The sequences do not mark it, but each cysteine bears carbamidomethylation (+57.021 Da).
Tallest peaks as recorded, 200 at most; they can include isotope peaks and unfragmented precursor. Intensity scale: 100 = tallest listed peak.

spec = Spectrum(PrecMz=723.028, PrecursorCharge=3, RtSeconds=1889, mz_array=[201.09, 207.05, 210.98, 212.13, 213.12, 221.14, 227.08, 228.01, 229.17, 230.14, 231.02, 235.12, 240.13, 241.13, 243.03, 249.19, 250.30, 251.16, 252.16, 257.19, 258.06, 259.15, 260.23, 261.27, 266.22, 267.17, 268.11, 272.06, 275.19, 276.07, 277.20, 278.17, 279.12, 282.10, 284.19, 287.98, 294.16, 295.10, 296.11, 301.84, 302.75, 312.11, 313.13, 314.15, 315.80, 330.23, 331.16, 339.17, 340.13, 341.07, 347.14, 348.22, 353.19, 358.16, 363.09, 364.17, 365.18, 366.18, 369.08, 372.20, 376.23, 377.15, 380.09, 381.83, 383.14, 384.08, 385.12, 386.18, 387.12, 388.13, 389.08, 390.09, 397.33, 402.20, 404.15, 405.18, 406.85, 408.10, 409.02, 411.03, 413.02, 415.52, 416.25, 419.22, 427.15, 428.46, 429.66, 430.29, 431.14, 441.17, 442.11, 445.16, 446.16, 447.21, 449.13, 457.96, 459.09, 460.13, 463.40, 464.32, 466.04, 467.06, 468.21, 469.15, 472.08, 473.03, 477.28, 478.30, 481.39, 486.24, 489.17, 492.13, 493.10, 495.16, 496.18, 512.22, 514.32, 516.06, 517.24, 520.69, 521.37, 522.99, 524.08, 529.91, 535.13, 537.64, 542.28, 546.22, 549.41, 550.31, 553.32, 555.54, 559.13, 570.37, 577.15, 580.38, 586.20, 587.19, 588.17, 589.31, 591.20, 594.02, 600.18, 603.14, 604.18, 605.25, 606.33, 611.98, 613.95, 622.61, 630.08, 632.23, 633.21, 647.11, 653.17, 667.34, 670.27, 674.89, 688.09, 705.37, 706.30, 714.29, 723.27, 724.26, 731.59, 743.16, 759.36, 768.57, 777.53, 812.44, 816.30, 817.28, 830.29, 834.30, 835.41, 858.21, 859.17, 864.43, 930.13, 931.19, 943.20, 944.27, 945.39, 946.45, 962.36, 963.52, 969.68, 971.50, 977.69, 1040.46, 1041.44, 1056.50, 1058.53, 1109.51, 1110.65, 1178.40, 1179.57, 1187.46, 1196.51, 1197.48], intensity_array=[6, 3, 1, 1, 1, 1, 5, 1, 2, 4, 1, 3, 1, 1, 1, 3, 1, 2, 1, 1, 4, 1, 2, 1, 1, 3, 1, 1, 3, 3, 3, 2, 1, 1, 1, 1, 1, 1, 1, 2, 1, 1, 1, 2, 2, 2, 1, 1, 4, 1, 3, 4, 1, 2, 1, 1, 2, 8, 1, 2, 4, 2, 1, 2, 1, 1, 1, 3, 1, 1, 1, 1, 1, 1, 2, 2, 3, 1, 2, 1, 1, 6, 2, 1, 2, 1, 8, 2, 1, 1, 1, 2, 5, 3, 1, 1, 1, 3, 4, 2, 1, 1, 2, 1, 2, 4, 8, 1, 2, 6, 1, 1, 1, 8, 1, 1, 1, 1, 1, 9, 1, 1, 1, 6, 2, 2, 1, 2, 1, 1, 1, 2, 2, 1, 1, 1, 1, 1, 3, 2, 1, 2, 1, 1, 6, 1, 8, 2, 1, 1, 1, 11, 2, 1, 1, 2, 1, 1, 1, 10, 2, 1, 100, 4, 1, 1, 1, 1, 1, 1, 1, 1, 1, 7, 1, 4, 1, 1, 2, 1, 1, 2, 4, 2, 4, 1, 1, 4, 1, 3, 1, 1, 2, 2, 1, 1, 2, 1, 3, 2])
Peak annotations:
275.19 y2 +KK
376.23 y3 +T
477.28 y4 +T
606.33 y5 +E
705.37 y6 +V
353.19 y6^2
834.30 y7 +E
962.36 y8 +Q
1109.51 y9 +F
1196.51 y10 +S
768.57 y13^2 +PEL
229.17 b2 +DL
366.18 b3 +H
495.16 b4 +E
632.23 b5 +H
858.21 b7 +PE
429.66 b7^2
971.50 b8 +L
486.24 b8^2
1058.53 b9 +S
529.91 b9^2
667.34 b11^2 +FQ
257.19 y2-H2O
358.16 y3-H2O
210.98 b2-H2O
201.09 a2
478.30 y4 isotope
496.18 b4 isotope
633.21 b5 isotope
706.30 y6 isotope
835.41 y7 isotope
859.17 b7 isotope
963.52 y8 isotope
1110.65 y9 isotope
1197.48 y10 isotope
Candidate: DLHEHPELSFQEVETTKK
Posterior probability: 99%
PTMs: none; Theoretical neutral mass: 2166.0593 Da; Explained intensity: 27%; Backbone bonds with an ion: 14 of 17; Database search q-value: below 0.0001; Precursor neutral mass: 2166.062 Da

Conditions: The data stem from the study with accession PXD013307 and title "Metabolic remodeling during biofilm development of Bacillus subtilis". Biological source: Bacillus subtilis subsp. subtilis NCIB 3610 = ATCC 6051 = DSM 10. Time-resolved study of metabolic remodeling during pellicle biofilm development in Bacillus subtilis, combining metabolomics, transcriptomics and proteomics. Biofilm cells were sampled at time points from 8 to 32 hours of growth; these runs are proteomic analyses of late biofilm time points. Conditions of this sample: strain: NCIB 3610; material: pellicle biofilm cells; time: 28 h. Digestion was done with trypsin. The fragmentation method was HCD. Expect fragment mass errors of up to 0.5 m/z.